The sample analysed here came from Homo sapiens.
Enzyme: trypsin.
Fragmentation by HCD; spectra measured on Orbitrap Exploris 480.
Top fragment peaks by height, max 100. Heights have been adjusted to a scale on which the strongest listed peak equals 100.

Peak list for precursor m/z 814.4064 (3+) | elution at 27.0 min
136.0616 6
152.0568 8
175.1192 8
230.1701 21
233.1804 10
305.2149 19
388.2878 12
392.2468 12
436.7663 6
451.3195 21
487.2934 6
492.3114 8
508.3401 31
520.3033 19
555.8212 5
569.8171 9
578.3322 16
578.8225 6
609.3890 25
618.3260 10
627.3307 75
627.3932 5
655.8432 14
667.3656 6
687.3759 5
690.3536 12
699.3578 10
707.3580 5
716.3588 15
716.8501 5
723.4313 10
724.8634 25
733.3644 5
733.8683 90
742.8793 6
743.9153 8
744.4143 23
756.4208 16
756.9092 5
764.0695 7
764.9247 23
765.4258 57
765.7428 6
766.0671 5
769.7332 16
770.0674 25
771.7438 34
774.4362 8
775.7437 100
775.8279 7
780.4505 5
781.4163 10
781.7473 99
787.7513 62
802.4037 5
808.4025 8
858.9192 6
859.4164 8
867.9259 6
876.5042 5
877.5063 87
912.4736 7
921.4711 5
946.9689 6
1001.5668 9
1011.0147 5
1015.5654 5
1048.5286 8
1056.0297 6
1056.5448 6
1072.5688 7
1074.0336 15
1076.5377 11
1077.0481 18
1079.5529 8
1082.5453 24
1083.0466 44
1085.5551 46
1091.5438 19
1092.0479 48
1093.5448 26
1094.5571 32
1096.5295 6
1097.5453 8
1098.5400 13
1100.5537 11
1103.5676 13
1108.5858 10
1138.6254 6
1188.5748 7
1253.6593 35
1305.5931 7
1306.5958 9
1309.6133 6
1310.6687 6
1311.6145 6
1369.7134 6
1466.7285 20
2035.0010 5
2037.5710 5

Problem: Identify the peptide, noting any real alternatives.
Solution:
* [TMTpro]-SQPVREHDGSS[Phospho]PGNTGK[TMTpro], 85%
* [TMTpro]-SQPVREHDGS[Phospho]SPGNTGK[TMTpro], 10%

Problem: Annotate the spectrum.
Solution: {"451.32": "y1", "508.34": "y2", "609.39": "y3", "723.43": "y4", "780.45": "y5", "877.51": "y6", "392.25": "b1", "520.30": "b2", "436.77": "b5(2+)", "1001.57": "b6", "1138.63": "b7", "569.82": "b7(2+)", "1253.66": "b8", "627.33": "b8(2+)", "1310.67": "b9", "655.84": "b9(2+)", "699.36": "b10(2+)", "912.47": "y15-H3PO4(2+)", "618.33": "b8-H2O(2+)", "690.35": "b10-H2O(2+)", "1466.73": "b11-H3PO4", "733.87": "b11-H3PO4(2+)", "867.93": "b14-H3PO4(2+)", "946.97": "b16-H3PO4(2+)", "492.31": "a2", "781.75": "prec-H3PO4(3+)", "808.40": "prec-H2O(3+)", "305.21": "intact tag"}

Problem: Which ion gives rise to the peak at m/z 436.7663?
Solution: The ion observed at m/z 436.7663 is b5(2+). It represents the first 5 residues (SQPVR), charge 2+.

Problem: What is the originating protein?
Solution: Zinc finger and BTB domain-containing protein 38 (ZBTB38, Q8NAP3), residues 234 to 250.